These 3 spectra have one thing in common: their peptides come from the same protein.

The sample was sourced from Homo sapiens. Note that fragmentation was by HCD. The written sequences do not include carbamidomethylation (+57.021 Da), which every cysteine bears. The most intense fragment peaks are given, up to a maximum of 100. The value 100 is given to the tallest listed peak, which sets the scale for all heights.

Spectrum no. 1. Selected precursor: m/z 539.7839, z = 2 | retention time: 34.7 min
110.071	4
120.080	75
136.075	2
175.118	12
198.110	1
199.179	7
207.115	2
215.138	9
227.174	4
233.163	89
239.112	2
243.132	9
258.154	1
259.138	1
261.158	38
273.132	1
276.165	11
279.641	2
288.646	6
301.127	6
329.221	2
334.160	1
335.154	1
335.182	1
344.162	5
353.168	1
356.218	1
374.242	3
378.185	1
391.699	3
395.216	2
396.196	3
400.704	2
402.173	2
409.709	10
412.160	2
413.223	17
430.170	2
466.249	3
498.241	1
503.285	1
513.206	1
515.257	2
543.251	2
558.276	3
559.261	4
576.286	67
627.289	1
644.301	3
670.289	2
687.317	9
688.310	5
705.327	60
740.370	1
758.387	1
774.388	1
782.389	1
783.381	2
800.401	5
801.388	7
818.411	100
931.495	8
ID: FLLEYHTR (confidence 0.99)
Ions assigned:
mz,ion
110.071,H immonium
120.080,F immonium
136.075,Y immonium
175.118,y1
199.179,LL-CO internal
215.138,LE-CO internal
227.174,LL internal
233.163,a2
239.112,HT internal
243.132,LE internal
258.154,y2-H2O
259.138,y2-NH3
261.158,b2
273.132,YH-CO internal
276.165,y2
279.641,y4-H2O^2+
288.646,y4^2+
301.127,YH internal
344.162,y5-H2O^2+
353.168,y5^2+
356.218,LLE internal
374.242,b3
395.216,y3-H2O
396.196,y3-NH3
400.704,y6-H2O^2+
402.173,YHT internal
409.709,y6^2+
412.160,EYH-H2O internal
413.223,y3
430.170,EYH internal
466.249,y7^2+
503.285,b4
543.251,LEYH internal
558.276,y4-H2O
559.261,y4-NH3
576.286,y4
687.317,y5-H2O
705.327,y5
800.401,y6-H2O
801.388,y6-NH3
818.411,y6
931.495,y7

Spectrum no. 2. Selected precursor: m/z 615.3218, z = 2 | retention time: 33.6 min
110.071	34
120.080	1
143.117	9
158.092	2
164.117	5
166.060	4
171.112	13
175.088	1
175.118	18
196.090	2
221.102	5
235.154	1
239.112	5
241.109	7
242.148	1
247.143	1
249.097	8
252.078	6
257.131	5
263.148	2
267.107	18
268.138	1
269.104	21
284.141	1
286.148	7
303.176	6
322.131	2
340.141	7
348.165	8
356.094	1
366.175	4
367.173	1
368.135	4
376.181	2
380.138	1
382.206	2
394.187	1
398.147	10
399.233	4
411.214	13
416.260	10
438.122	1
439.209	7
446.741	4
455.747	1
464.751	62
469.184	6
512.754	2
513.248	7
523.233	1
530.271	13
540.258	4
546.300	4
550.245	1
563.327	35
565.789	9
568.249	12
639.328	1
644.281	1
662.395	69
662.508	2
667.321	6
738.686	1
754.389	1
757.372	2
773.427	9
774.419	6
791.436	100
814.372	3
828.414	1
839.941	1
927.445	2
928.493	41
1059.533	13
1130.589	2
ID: VAMHEVFLQR (confidence 0.99)
Ions assigned:
mz,ion
110.071,H immonium
120.080,F immonium
143.117,a2
158.092,y1-NH3
171.112,b2
175.118,y1
239.112,HE-CO internal
241.109,MH-CO internal
242.148,LQ internal
247.143,VF internal
249.097,HE-H2O internal
267.107,HE internal
269.104,MH internal
284.141,b3-H2O
286.148,y2-NH3
303.176,y2
340.141,AMH internal
348.165,HEV-H2O internal
366.175,HEV internal
380.138,MHE-H2O internal
398.147,MHE internal
399.233,y3-NH3
411.214,a4
416.260,y3
439.209,b4
455.747,y7-H2O^2+
464.751,y7^2+
469.184,AMHE internal
530.271,y8^2+
540.258,a5
546.300,y4-NH3
550.245,b5-H2O
563.327,y4
565.789,y9^2+
568.249,b5
639.328,a6
662.395,y5
667.321,b6
773.427,y6-H2O
791.436,y6
928.493,y7
1059.533,y8

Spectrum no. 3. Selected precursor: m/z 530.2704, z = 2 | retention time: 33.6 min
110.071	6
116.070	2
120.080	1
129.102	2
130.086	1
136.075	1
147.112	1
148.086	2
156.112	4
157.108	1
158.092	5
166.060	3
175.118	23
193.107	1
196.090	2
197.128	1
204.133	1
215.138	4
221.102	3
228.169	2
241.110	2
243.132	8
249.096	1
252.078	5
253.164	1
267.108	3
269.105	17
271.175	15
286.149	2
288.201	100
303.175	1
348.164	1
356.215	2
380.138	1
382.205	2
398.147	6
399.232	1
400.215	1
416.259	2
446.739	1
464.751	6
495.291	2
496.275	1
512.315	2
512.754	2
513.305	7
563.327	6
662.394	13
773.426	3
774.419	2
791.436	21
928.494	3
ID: MHEVFLQR (confidence 0.99)
Ions assigned:
mz,ion
110.071,H immonium
120.080,F immonium
157.108,y1-H2O
158.092,y1-NH3
175.118,y1
241.110,a2
269.105,b2
286.149,y2-NH3
303.175,y2
380.138,b3-H2O
398.147,b3
399.232,y3-NH3
416.259,y3
464.751,y7^2+
563.327,y4
662.394,y5
773.426,y6-H2O
791.436,y6
928.494,y7

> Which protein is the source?
Sorting nexin-32 (SNX32, Q86XE0).

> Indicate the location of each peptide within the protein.
VAMHEVFLQR (135-144), MHEVFLQR (137-144), FLLEYHTR (213-220).

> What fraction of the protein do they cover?
The protein has 403 residues and they cover 18 of them (4%).